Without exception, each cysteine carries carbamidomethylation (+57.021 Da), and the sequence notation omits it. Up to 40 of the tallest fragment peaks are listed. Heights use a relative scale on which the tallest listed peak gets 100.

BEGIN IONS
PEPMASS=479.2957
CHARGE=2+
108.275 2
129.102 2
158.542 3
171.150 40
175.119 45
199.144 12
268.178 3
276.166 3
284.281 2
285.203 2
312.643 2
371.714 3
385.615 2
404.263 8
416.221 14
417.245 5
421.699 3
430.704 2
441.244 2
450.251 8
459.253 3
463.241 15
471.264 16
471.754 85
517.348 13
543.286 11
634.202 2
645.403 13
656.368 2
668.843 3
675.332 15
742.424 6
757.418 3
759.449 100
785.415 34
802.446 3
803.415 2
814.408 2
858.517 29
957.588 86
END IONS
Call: VVNQIKTR
Match probability: 0.99
Could also be: none in contention
Modified residues: none; Theoretical neutral mass: 956.5767 Da; Cleavages seen: 7 of 7; From protein: Elongation factor G (fusA, P0A6N0); Position in protein: 154-161; Species: Escherichia coli; Order not shown by the fragments: none
Ions assigned: y1 = 175.12, y2 = 276.17, y3 = 404.26, y4 = 517.35, y5 = 645.40, y6 = 759.45, y7 = 858.52, b2 = 199.14, b4 = 441.24, y6-17 = 742.42, y6-17^2+ = 371.71, a2 = 171.15, prec = 957.59

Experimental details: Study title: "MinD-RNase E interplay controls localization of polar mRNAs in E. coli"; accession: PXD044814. The sample was prepared from Escherichia coli. Sample conditions: strain: chi1488 (minicell-producing); material: minicells (cell poles); extract: anti-GFP pull-down of MS2-GFP-bound RNA, on-bead tryptic digest. The proteins had been digested by trypsin. The mass spectrometer was Q Exactive Plus. These are deconvoluted peaks, so an ion of higher charge, the precursor included, can appear at its 1+ m/z.